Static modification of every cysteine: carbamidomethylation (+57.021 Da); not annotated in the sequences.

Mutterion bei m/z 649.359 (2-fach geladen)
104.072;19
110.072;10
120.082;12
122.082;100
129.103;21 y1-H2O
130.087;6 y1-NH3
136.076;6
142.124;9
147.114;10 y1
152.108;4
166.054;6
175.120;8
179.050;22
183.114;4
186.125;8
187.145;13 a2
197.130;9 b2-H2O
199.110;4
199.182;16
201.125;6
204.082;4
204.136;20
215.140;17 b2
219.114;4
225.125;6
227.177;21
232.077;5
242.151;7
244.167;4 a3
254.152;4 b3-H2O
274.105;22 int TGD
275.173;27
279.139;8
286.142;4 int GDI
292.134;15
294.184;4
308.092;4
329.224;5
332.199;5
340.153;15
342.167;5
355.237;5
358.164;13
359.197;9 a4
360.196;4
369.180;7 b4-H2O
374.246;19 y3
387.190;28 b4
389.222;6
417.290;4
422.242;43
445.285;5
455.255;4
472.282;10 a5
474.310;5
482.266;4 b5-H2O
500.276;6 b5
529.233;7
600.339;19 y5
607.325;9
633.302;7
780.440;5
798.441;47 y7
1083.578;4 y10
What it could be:
1. LTGDIPTPEQVK [confident, 99%]
Molecular formula: C57H96N14O20 | Calculated mass: 1296.6925 Da | Cleavages seen: 6 of 11 | Cleavage: one end was not made by the enzyme | Order not fixed by the main ion series: L1-T2, G3-D4, P6-T7, P8-E9, Q10-V11

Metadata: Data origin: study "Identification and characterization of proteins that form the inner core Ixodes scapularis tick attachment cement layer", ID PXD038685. The study's record names Ixodes scapularis and Oryctolagus cuniculus. The sample: extract: urea protein extract, trypsin digest. Proteins were cut into peptides with trypsin. Mass spectrometer used: Q Exactive HF.